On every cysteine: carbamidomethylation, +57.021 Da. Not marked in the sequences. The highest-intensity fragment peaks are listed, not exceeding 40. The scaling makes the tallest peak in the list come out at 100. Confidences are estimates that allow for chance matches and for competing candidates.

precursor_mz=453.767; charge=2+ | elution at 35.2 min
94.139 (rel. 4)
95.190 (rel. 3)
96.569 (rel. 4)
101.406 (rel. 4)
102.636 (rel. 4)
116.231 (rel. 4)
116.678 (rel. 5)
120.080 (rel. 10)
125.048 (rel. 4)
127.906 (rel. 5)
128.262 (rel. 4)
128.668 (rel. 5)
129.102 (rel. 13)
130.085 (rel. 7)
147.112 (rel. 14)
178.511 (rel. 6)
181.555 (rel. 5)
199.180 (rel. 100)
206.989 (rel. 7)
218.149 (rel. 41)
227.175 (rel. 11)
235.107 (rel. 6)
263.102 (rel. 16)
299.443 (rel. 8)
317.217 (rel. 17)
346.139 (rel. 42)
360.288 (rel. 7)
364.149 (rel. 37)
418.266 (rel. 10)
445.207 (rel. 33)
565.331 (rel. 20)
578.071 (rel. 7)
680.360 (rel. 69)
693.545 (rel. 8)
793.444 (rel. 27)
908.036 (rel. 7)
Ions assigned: 147.112 [y1 +K], 218.149 [y2 +A], 317.217 [y3 +V], 418.266 [y4 +T], 565.331 [y5 +F], 680.360 [y6 +D], 793.444 [y7 +I], 227.175 [b2 +II], 129.102 [y1-H2O], 130.085 [y1-NH3], 199.180 [a2], 235.107 [int(DF-CO)], 263.102 [int(DF)], 346.139 [int(DFT-H2O)], 364.149 [int(DFT)], 120.080 [immonium F]
Putative peptide: IIDFTVAK
Chance of being right: 0.99
Mods: none
Molecular formula: C43H71N9O12
Intensity explained: 77%
Bonds covered: 7 of 7
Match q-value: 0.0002
Protein's organism: Flavobacterium johnsoniae
Measured neutral mass: 905.519 Da

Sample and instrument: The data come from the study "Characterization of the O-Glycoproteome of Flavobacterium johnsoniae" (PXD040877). The sample material stems from Flavobacterium johnsoniae UW101. The peptides come from proteins digested with trypsin. Which instrument? Orbitrap Fusion Lumos.